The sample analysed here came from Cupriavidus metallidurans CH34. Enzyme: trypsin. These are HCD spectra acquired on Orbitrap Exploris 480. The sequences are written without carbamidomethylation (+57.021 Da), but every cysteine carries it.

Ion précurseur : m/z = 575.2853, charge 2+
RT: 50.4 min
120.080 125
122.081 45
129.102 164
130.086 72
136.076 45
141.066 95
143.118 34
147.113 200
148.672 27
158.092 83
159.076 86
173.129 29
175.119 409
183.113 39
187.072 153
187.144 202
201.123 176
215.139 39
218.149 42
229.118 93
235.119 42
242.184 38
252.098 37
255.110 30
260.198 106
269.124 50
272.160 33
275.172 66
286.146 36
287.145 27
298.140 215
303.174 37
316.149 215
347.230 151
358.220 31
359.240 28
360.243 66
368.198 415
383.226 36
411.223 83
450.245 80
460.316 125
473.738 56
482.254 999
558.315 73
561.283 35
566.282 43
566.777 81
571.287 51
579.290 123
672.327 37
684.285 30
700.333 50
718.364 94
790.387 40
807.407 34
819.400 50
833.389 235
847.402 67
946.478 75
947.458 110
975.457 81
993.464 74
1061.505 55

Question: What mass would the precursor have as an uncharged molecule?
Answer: 1148.556 Da, from (m/z − 1.00728) × 2.

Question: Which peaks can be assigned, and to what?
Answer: y1 175.12, y2 303.17, y3 450.25, y4 579.29, y5++ 368.20, y7++ 482.25, b2 187.07, b5 571.29, b5++ 286.15, b6 700.33, b7 847.40, b8 975.46, y1-NH3 158.09, y4-H2O 561.28, y5-NH3 718.36, y6-NH3 833.39, y7-NH3 946.48, y7-NH3++ 473.74, y8-NH3 1061.51, a2 159.08, a3 272.16, a6 672.33, a7 819.40, a8 947.46, p-H2O++ 566.28, p-NH3++ 566.78, int. DL-CO 201.12, int. DL 229.12, Imm-F 120.08

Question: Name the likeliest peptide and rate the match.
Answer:
* ADLDREFQR (confidence 0.99)